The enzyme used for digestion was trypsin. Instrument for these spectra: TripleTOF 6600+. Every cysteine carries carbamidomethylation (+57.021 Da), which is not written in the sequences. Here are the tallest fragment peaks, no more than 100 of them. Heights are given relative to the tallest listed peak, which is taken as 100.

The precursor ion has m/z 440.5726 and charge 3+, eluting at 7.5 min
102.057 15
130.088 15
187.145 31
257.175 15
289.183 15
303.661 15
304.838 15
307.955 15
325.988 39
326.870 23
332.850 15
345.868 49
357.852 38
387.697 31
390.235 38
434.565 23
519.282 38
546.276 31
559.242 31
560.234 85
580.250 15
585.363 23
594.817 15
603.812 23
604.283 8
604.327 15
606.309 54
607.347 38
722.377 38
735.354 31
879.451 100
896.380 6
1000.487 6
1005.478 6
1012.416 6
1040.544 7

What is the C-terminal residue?
K = lysine.

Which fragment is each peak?
289.183,y3
390.235,y4
519.282,y5
606.309,y6
303.661,y6²⁺
735.354,y7
603.812,y11²⁺
585.363,b5
130.088,y1-NH3
594.817,y11-H2O²⁺
434.565,parent-H2O³⁺
102.057,Imm-E

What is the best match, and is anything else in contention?
LKELTESETAAK
How sure: high

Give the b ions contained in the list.
b5.

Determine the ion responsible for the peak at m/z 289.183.
The annotation at m/z 289.183 is y3, which stands for the last 3 residues (AAK), charge 1+.

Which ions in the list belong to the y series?
y3, y4, y5, y6, y7 and y11.

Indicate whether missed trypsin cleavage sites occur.
1 found, after K2.